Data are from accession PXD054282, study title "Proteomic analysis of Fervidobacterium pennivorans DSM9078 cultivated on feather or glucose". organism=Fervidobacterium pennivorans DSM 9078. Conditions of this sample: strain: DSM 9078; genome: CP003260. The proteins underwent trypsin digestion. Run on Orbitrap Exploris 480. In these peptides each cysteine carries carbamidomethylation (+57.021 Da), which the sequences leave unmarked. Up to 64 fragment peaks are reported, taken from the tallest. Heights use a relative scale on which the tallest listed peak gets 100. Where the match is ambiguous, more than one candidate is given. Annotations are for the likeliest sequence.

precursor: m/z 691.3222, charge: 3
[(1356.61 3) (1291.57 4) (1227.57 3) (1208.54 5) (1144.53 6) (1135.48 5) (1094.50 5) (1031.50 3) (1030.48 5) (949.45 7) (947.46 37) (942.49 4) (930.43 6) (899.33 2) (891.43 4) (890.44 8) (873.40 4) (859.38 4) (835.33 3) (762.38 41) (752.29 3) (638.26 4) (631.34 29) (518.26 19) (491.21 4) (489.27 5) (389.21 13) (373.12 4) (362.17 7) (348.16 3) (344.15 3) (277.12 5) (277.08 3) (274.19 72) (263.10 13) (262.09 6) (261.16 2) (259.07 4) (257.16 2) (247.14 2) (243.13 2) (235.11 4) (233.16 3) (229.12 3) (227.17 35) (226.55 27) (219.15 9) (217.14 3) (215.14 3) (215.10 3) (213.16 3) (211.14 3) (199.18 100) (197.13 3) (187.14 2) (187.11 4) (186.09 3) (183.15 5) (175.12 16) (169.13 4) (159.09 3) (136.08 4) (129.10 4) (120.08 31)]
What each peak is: 120.08 F immonium, 175.12 y1+, 186.09 int. GQ, 187.11 int. DV-CO, 199.18 a2+, 215.10 int. DV, 215.14 int. LE-CO, 227.17 b2+, 229.12 int. VE, 233.16 int. IF-CO, 235.11 int. FD-CO, 243.13 int. LE, 257.16 y2-NH3+, 259.07 int. EM[Oxidation]-H2O, 261.16 int. IF, 262.09 int. M[Oxidation]N, 263.10 int. FD, 274.19 y2+, 277.08 int. EM[Oxidation], 344.15 int. DVE, 362.17 int. FDV, 389.21 y3+, 489.27 b4+, 518.26 y4+, 631.34 y5+, 762.38 y6+, 890.44 y7+, 930.43 y8-NH3+, 947.46 y8+, 1094.50 y9+, 1144.53 y10-CH4SO+, 1208.54 y10+, 1291.57 y11-CH4SO+
Best candidate: LIFDVEM[Oxidation]NM[Oxidation]GQMLEDVR
Conf.: 99%
Modified residues: oxidation on M7 and oxidation on M9
Monoisotopic mass: 2070.9424 Da
Mass error: +1.1 ppm
Bond coverage: 12 of 16
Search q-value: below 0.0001
From protein: 2-oxoacid:ferredoxin oxidoreductase, alpha subunit (Ferpe_0349, H9UAE7)
Neutral mass: 2070.945 Da